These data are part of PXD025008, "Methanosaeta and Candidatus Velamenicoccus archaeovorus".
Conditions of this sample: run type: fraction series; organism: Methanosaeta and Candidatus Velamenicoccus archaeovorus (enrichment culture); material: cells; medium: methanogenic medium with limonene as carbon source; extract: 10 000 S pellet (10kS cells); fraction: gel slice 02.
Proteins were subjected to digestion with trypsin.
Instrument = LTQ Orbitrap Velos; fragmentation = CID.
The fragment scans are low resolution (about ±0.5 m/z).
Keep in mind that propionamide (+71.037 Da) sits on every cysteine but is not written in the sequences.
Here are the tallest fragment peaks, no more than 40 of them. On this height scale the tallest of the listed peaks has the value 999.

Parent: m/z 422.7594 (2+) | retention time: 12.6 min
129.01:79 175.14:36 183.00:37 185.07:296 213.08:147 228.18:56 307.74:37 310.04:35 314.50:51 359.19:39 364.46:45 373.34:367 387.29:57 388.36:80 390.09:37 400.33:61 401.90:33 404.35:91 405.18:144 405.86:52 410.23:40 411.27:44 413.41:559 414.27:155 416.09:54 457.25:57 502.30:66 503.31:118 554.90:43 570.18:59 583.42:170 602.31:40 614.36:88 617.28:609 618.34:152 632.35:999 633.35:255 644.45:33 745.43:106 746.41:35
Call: VIEDIKK
Assignment confidence: fairly confident, 90%
Alternatives: VLEDIKK, doubtful, 5%
Mods: none; Matched intensity: 59%; Bond coverage: 5 of 6; Neutral mass: 843.504 Da; Order not fixed by the main ion series: none
Fragment assignments for the leading candidate:
| m/z | ion |
|---|---|
| 632.35 | y5 |
| 413.41 | precursor-H2O++ |
| 373.34 | y6++ |
| 185.07 | a2 |
| 633.35 | y5 isotope |
| 213.08 | b2 |
| 503.31 | y4 |
| 745.43 | y6 |
| 614.36 | y5-H2O |
| 388.36 | y3 |
| 129.01 | y1-H2O |
| 570.18 | b5 |
| 457.25 | b4 |
| 746.41 | y6 isotope |